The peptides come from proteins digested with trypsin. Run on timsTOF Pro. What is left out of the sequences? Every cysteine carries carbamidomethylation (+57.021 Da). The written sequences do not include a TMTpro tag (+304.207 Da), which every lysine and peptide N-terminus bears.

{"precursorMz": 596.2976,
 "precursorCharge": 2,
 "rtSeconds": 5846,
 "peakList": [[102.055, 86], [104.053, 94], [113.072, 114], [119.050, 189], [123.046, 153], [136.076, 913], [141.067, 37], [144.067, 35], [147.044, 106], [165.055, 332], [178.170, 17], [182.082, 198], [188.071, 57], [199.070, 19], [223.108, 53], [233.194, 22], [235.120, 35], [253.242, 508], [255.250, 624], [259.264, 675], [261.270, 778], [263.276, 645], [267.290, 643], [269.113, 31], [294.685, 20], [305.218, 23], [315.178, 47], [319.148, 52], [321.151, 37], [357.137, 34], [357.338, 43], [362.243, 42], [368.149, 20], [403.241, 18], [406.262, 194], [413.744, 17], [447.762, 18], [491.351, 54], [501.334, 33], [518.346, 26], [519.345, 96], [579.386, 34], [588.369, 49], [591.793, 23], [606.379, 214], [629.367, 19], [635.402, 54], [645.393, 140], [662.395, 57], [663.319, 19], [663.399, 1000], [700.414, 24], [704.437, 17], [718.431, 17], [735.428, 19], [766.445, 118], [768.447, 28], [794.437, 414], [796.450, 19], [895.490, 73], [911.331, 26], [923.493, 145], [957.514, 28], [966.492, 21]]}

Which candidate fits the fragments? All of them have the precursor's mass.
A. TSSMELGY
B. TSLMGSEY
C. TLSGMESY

C, i.e. TLSGMESY. b and y ions with a match: 2 for A, 4 for B and 8 for C.

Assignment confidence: firm, 99%
Explained peaks: y1 182.082, y2 269.113, b1 406.262, b2 519.345, b3 606.379, b4 663.399, b5 794.437, b6 923.493, b2-H2O 501.334, b3-H2O 588.369, b4-H2O 645.393, a2 491.351, a4 635.402, a5 766.445, a6 895.490, E immonium 102.055, M immonium 104.053, Y immonium 136.076